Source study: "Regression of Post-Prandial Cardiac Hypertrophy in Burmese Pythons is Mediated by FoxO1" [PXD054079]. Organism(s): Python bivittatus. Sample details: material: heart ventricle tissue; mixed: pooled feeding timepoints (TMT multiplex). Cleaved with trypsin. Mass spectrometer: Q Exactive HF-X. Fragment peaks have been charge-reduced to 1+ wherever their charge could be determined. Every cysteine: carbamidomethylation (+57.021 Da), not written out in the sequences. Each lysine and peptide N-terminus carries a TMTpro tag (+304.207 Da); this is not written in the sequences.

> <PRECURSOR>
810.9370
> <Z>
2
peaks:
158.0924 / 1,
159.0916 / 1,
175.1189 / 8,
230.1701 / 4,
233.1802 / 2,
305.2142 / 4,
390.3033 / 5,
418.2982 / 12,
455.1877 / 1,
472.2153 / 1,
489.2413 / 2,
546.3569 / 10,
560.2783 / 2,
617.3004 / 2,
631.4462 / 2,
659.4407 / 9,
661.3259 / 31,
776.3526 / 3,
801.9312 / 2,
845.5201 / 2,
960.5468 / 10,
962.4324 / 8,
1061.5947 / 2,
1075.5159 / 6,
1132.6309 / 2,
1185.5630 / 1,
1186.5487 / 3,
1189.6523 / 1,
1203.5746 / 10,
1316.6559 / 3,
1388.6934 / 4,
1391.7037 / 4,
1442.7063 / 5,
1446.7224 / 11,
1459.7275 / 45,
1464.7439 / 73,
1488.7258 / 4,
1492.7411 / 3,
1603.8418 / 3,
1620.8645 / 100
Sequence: LQIWDTAGQER, probability 0.50 or LQLWDTAGQER, probability 0.35 or IQLWDTAGQER, probability 0.05 or IQIWDTAGQER, probability 0.05
These differ only by I and L, which have the same mass.
Measured neutral mass: 1619.859 Da
Ion assignments under the best match: precursor 1620.86; y6 661.33; b1 418.30; b2 546.36; b5 960.55; y10 1203.57; b3 659.44; y8 962.43; y1 175.12; y9 1075.52; a1 390.30; intact tag 305.21; y7 776.35; y10-NH3 1186.55; b4 845.52; b6 1061.59; y5 560.28; a3 631.45; y4 489.24; precursor-H2O++ 801.93; b7 1132.63; b8 1189.65; y10-H2O 1185.56; y4-NH3 472.22; y1-NH3 158.09; imm W 159.09